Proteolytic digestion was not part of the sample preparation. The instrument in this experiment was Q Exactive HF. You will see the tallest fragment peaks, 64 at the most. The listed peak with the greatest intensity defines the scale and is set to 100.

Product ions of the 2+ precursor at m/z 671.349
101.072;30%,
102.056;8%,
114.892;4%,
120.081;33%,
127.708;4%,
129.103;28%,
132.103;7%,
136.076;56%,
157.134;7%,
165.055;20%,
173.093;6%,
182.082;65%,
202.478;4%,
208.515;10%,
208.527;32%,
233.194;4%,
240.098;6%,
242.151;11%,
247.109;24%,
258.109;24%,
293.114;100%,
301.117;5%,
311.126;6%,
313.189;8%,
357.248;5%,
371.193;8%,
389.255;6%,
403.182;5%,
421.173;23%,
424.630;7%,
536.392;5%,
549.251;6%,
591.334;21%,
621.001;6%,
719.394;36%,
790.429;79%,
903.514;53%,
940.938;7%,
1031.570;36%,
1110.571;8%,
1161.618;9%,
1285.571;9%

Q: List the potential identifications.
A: {"KLFMAQALQEY": "high"}

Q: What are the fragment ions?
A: 101.07: imm Q, 102.06: imm E, 120.08: imm F, 136.08: imm Y, 182.08: y1, 240.10: int QE-H2O, 242.15: int LQ, 258.11: int QE, 293.11: y2-H2O, 311.13: y2, 313.19: int QAL, 371.19: int LQE, 389.26: b3, 421.17: y3-H2O, 591.33: b5, 719.39: b6, 790.43: b7, 903.51: b8, 1031.57: b9

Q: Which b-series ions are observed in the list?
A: b3, b5, b6, b7, b8 and b9.

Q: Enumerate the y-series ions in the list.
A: y1 and y2.